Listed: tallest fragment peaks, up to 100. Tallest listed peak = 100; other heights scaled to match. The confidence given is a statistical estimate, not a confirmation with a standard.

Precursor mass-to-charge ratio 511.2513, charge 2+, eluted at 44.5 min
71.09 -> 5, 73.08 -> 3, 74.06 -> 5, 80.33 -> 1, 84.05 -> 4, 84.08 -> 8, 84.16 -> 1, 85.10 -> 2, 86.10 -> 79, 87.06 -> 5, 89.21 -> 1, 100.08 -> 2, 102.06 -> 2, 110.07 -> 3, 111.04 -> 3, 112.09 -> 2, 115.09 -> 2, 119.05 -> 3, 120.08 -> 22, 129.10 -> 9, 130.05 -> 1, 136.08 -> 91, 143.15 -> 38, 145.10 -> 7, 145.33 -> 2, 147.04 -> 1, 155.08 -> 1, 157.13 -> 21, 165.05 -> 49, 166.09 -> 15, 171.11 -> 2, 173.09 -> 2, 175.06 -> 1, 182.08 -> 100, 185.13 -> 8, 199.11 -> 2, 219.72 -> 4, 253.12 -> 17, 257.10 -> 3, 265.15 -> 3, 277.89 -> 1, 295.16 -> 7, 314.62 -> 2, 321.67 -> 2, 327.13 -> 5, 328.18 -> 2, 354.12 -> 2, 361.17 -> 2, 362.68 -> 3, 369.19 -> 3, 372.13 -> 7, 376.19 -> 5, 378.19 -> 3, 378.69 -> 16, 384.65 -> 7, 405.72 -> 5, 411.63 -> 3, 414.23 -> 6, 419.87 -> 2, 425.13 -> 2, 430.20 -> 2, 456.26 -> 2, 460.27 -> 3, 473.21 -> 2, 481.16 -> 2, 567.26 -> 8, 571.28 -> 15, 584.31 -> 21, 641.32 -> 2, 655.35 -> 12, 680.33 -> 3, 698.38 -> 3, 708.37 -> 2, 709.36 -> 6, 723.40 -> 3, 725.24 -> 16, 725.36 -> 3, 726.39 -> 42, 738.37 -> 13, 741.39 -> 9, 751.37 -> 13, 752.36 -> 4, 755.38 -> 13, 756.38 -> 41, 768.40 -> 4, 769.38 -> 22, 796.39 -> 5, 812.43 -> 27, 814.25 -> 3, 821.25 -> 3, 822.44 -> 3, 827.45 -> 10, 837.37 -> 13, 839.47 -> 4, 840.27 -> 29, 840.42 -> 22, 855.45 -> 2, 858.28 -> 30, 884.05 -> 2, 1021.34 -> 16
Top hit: ALDRDPTAY (fairly confident, 95%)
Chemical formula: C44H68N12O16 | Calculated mass: 1020.4876 Da | Precursor error: +0.4 ppm | Bond coverage: 5 of 8 | Neutral mass: 1020.488 Da
Peak assignments:
mz,ion
182.08,y1
253.12,y2
837.37,y7
185.13,b2
456.26,b4
571.28,b5
769.38,b7
840.42,b8
751.37,b7-H2O
752.36,b7-NH3
376.19,b7-H2O(2+)
157.13,a2
741.39,a7
812.43,a8
369.19,int(RDP)
74.06,immonium T
86.10,immonium L/I
112.09,immonium R-NH3
136.08,immonium Y

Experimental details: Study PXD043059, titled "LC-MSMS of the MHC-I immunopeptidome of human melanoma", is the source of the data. Derived from Homo sapiens. The sample: extract: MHC class I immunoprecipitated peptides. Measurement was carried out with no protease digestion. Data were collected on orbitrap.